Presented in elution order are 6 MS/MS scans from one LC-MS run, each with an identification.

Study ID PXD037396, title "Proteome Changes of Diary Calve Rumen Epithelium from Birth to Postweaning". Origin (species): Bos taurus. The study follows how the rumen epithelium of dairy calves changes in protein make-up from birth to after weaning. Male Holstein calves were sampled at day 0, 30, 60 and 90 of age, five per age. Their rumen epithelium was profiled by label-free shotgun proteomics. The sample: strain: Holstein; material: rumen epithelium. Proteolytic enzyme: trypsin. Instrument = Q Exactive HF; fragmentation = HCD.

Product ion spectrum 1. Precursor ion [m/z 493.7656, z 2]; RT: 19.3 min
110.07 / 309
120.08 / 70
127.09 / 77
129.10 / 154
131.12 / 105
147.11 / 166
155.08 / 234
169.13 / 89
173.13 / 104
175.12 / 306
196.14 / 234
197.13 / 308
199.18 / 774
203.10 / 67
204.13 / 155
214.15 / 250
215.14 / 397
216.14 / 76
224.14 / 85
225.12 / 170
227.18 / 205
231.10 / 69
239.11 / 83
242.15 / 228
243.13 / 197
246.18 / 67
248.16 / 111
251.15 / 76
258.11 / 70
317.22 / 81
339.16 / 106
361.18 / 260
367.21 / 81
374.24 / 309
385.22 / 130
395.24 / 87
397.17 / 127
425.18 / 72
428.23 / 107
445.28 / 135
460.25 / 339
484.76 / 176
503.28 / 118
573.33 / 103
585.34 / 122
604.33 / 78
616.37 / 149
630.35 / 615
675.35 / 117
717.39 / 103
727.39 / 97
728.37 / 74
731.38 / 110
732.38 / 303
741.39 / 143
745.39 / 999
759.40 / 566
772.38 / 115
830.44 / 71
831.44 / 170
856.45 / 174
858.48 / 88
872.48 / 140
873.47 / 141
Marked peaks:
y1 +R: 175.12
y3 +GE: 361.18
y4 +V: 460.25
y5 +I: 573.33
y6 +G: 630.35
y7 +D: 745.39
y8 +L: 858.48
b2 +QL: 242.15
y7-NH3: 728.37
b2-H2O: 224.14
b2-NH3: 225.12
b3-H2O: 339.16
b4-NH3: 397.17
a2: 214.15
parent-H2O++: 484.76
Call: QLDGIVGER
How sure: 0.99
Monoisotopic mass: 985.5193 Da; Bonds covered: 7 of 8; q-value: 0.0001; Protein: Keratin, type II cytoskeletal 5 (KRT5, Q5XQN5); Position in protein: 230-238; Measured neutral mass: 985.517 Da

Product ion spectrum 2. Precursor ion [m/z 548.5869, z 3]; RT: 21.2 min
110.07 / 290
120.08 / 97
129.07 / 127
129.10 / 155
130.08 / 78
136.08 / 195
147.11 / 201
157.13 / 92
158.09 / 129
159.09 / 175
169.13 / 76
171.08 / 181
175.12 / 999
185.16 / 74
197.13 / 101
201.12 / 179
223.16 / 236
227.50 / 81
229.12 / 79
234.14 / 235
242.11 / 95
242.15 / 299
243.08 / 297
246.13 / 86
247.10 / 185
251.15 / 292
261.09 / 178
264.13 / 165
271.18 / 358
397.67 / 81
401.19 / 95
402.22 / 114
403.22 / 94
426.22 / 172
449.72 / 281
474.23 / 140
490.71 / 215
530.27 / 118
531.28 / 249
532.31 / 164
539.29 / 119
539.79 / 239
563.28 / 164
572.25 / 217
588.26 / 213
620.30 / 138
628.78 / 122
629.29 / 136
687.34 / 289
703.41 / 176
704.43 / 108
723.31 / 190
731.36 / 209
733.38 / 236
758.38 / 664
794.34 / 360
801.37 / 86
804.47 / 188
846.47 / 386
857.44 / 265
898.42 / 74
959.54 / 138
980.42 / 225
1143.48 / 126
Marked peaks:
y1 +R: 175.12
y4 +GGH: 426.22
y5 +H: 563.28
y6 +C(cam): 723.31
y7 +A: 794.34
y7++: 397.67
y8 +W: 980.42
y8++: 490.71
y9 +Y: 1143.48
y9++: 572.25
y10++ +L: 628.78
b2 +AG: 129.07
y1-NH3: 158.09
imm H: 110.07
imm Y: 136.08
imm W: 159.09
y10++ isotope: 629.29
Call: AGSTALYWAC(cam)HGGHR
How sure: 0.99
Monoisotopic mass: 1642.7423 Da; Bonds covered: 9 of 14; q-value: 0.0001; Protein: Osteoclast-stimulating factor 1 (OSTF1, Q8MJ50); Position in protein: 105-119; Measured neutral mass: 1642.739 Da

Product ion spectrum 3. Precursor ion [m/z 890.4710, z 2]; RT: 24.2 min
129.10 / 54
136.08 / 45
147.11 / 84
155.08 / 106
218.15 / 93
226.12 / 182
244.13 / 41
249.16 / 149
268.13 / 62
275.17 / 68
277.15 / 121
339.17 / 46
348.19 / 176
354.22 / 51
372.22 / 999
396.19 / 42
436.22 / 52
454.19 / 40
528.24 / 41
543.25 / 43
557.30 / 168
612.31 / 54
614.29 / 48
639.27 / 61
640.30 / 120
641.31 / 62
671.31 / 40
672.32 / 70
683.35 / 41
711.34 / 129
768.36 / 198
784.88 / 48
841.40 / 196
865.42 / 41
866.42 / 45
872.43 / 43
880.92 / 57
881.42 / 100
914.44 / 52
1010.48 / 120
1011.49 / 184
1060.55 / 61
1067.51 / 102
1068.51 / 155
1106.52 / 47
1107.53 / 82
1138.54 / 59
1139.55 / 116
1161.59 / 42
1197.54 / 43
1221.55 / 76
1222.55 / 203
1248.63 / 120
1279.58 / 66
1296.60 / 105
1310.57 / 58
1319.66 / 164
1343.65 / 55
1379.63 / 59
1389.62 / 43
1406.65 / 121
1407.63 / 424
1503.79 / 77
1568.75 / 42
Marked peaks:
y1 +K: 147.11
y9: 1060.55
y10 +T: 1161.59
y11 +S: 1248.63
y12 +A: 1319.66
y14 +AI: 1503.79
b2 +YI: 277.15
b3 +A: 348.19
y1-H2O: 129.10
a2: 249.16
imm Y: 136.08
Call: YIAIASTTVETKEPEK
How sure: 0.90
Monoisotopic mass: 1778.9302 Da; Bonds covered: 7 of 15; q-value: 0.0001; Protein: Rab GDP dissociation inhibitor beta (GDI2, P50397); Position in protein: 349-364; Measured neutral mass: 1778.927 Da

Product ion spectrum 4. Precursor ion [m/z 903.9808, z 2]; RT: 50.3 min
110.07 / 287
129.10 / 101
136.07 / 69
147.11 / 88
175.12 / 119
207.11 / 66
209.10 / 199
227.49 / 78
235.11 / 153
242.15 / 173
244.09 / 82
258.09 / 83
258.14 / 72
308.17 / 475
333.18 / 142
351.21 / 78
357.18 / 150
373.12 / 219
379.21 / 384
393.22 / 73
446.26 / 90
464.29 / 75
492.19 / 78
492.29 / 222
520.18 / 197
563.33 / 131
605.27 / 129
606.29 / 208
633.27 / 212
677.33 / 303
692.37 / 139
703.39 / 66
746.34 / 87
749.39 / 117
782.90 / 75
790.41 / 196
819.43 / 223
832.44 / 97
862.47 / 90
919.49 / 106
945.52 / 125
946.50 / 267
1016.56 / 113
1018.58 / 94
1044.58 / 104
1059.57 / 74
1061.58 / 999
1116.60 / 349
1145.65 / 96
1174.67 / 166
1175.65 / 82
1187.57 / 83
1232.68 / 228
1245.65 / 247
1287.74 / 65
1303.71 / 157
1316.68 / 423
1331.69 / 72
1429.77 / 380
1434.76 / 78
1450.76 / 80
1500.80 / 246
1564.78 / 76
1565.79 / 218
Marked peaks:
y1 +K: 147.11
y6: 703.39
y8 +EL: 945.52
y9 +V: 1044.58
y10 +T: 1145.65
y11 +S: 1232.68
y12 +A: 1303.71
y13 +F: 1450.76
y14 +D: 1565.79
b2 +LQ: 242.15
b3 +D: 357.18
y1-H2O: 129.10
b7-NH3: 746.34
Call: LQDFASTVELLEEGKK
How sure: 0.90
Monoisotopic mass: 1805.9411 Da; Bonds covered: 9 of 15; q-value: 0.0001; Protein: Myosin-11 (MYH11, A0A3Q1LWN6); Position in protein: 1387-1402; Measured neutral mass: 1805.947 Da

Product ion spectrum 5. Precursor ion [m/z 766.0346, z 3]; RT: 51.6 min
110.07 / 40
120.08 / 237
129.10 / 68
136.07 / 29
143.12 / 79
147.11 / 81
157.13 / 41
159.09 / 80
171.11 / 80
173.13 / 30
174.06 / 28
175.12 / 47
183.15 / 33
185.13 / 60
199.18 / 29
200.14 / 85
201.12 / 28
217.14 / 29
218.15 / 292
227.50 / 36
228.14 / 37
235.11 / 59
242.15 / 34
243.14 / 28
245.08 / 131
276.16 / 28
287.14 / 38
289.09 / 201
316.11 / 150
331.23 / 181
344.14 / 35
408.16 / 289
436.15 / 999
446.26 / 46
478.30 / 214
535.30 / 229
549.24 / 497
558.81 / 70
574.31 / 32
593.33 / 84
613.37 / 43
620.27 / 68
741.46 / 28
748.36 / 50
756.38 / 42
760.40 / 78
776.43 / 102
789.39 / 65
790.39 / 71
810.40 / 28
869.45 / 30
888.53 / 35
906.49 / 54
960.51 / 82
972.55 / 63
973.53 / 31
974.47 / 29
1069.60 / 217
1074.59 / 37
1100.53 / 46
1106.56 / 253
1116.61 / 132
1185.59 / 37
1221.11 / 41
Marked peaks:
y1 +K: 147.11
y2 +E: 276.16
y4 +AV: 446.26
y5 +Q: 574.31
y6 +W: 760.40
y8 +SL: 960.51
b2 +AV: 171.11
b3 +A: 242.15
y1-H2O: 129.10
a2: 143.12
imm Y: 136.07
imm W: 159.09
Call: AVAGYTDPC(cam)SGGSLSLWQAVEK
How sure: 0.90
Monoisotopic mass: 2295.0841 Da; Bonds covered: 8 of 21; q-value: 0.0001; Protein: Epiplakin 1 (EPPK1, A0A3Q1LMV9); Position in protein: 1322-1343; Measured neutral mass: 2295.082 Da

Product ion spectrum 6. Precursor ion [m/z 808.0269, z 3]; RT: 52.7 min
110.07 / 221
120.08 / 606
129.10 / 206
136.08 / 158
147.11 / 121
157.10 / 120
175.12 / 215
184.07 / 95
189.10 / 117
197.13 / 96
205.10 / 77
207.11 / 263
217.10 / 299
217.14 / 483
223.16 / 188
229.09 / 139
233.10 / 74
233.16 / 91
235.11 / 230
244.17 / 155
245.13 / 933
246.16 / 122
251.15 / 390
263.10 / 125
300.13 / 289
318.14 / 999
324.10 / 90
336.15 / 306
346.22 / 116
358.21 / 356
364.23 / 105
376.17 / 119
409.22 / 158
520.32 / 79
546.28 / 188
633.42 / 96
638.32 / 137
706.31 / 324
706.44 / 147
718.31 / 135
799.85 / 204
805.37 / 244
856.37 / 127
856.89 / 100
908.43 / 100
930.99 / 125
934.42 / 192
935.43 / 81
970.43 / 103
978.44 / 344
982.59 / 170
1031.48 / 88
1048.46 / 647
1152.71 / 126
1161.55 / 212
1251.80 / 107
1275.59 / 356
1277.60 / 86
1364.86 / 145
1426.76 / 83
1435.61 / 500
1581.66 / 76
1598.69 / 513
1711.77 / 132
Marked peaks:
y1 +R: 175.12
y2 +A: 246.16
y3 +Y: 409.22
y4 +H: 546.28
y5 +C(cam): 706.31
y6 +V: 805.37
y7 +E: 934.42
y8 +N: 1048.46
y9 +I: 1161.55
y10 +N: 1275.59
y11 +C(cam): 1435.61
y11++: 718.31
y12 +Y: 1598.69
y12++: 799.85
y13 +I: 1711.77
y15++ +PF: 978.44
b2 +FS: 235.11
b3 +T: 336.15
y12-NH3: 1581.66
b2-H2O: 217.10
b3-H2O: 318.14
a2: 207.11
int(TM-CO): 205.10
int(PF-CO): 217.14
int(TM): 233.10
int(PF): 245.13
int(YC(cam)): 324.10
int(PFI): 358.21
int(MPF): 376.17
imm H: 110.07
imm F: 120.08
imm Y: 136.08
Call: FSTMPFIYC(cam)NINEVC(cam)HYAR
How sure: 0.99
Monoisotopic mass: 2421.0704 Da; Bonds covered: 16 of 18; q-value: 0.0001; Protein: Collagen type IV alpha 6 chain (COL4A6, F1MJY9); Position in protein: 1534-1552; Measured neutral mass: 2421.059 Da